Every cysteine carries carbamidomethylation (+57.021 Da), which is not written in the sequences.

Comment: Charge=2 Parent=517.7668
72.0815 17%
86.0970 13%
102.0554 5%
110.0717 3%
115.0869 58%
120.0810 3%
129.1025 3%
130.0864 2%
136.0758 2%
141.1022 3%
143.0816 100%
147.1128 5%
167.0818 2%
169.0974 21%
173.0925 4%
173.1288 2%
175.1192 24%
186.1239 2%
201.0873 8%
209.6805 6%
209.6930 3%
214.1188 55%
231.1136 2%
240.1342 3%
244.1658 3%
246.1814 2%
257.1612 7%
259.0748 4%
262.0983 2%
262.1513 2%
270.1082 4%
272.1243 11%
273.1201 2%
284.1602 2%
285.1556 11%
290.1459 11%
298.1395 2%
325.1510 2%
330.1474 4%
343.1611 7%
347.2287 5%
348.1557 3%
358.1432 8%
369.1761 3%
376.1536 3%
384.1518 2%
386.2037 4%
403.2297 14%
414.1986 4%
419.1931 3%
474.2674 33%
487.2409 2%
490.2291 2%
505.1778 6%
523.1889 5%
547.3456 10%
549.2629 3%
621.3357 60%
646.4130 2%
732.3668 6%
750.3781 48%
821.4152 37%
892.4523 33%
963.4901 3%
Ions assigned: 86.0970 -> imm(L/I), 102.0554 -> imm(E), 115.0869 -> a2, 120.0810 -> imm(F), 143.0816 -> b2, 173.0925 -> int AE-CO, 175.1192 -> y1, 186.1239 -> a3, 201.0873 -> int AE, 214.1188 -> b3, 257.1612 -> a4, 272.1243 -> int AAE, 273.1201 -> y2-NH3, 285.1556 -> b4, 290.1459 -> y2, 330.1474 -> int AEF-H2O, 343.1611 -> int AAAE, 348.1557 -> int AEF, 386.2037 -> y3-NH3, 403.2297 -> y3, 414.1986 -> b5, 419.1931 -> int AAEF, 474.2674 -> y4, 621.3357 -> y5, 732.3668 -> y6-H2O, 750.3781 -> y6, 821.4152 -> y7, 892.4523 -> y8, 963.4901 -> y9
Possible peptides:
* AAAAEFALDR: 99%
Modified residues: none
Chemical formula: C45H71N13O15
Backbone bonds with an ion: 9 of 9
From protein: hydroxymethylglutaryl-CoA lyase (H16_A0186, Q0KF83)
Position in protein: 194-203
Species: Cupriavidus necator
Precursor neutral mass: 1033.519 Da
Looks chimeric with: EM(ox)VM(ox)PGDNVSITVK, 3+, precursor 517.92. Ions: 147.1128 -> y1, 246.1814 -> y2, 347.2287 -> y3, 376.1536 -> b3, 523.1889 -> b4, 547.3456 -> y5, 646.4130 -> y6

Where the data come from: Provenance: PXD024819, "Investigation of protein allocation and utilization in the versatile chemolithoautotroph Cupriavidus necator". Sample from Cupriavidus necator H16. Conditions of this sample: strain: H16 (DSM 428); genome: GCA_000009285.2; material: whole cells; setting: chemostat steady state; medium: minimal medium, ammonium limitation (fructose carbon source); dilution rate: 0.20 per hour. The peptides come from proteins digested with trypsin. MS2 spectra: HCD, acquired on Q Exactive HF.